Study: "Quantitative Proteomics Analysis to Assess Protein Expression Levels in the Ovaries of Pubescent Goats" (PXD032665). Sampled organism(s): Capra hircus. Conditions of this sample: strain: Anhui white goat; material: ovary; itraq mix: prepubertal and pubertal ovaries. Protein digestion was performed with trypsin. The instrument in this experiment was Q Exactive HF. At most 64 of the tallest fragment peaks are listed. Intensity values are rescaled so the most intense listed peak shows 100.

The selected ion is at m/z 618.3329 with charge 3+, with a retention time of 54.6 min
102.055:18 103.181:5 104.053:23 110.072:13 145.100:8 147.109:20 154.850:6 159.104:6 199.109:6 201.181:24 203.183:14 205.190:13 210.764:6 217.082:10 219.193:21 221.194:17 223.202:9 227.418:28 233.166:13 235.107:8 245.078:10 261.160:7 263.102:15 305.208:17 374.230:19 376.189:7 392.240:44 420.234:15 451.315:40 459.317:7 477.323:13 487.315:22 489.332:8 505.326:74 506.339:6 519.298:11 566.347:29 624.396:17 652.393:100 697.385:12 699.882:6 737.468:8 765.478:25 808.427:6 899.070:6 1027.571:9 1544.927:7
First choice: [+304.2054]-SIFIFDEMDK[+304.2054]
Estimated probability: 90%
Not ruled out: [+304.2054]-SLFLFDEMDK[+304.2054] - 10%
Modified residues: an iTRAQ 8-plex tag on the N-terminus and an iTRAQ 8-plex tag on K10; Elemental formula: C71[13C]14H133N17[15N]2O24S; Calculated mass: 1851.9902 Da; Bonds covered: 8 of 9; Neutral mass: 1851.977 Da
Fragment matches, assuming the first: 102.055 [imm. E] | 104.053 [imm. M] | 217.082 [int. DE-CO] | 233.166 [int. IF-CO] | 235.107 [int. FD-CO] | 245.078 [int. DE] | 261.160 [int. IF] | 263.102 [int. FD] | 305.208 [cleaved tag] | 392.240 [b1] | 451.315 [y1] | 487.315 [b2-H2O] | 505.326 [b2] | 566.347 [y2] | 624.396 [a3] | 652.393 [b3] | 697.385 [y3] | 765.478 [b4] | 1027.571 [b6]